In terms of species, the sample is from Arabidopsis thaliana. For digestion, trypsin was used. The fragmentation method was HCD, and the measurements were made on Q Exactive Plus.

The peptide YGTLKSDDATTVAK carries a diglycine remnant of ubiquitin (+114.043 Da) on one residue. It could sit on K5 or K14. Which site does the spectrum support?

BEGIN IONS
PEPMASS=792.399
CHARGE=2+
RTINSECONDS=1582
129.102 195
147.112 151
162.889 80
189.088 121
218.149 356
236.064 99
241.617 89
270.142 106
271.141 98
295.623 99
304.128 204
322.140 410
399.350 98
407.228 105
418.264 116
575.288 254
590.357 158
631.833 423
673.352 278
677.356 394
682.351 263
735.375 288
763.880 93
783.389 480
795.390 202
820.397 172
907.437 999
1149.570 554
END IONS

When tested against y2 at 218.149, b5 at 677.356 and y9 at 907.437, the placement at K5 holds and the placement at K14 does not. The modified residue is K5: YGTLK(gg)SDDATTVAK.

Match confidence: near certain
Marked peaks:
y1-18 129.102
y1 147.112
y2 218.149
b3-18 304.128
b3 322.140
y4 418.264
y10(2+) 575.288
y6 590.357
y11(2+) 631.833
y12-18(2+) 673.352
b5 677.356
y12(2+) 682.351
prec-18(2+) 783.389
y8 820.397
y9 907.437
y10 1149.570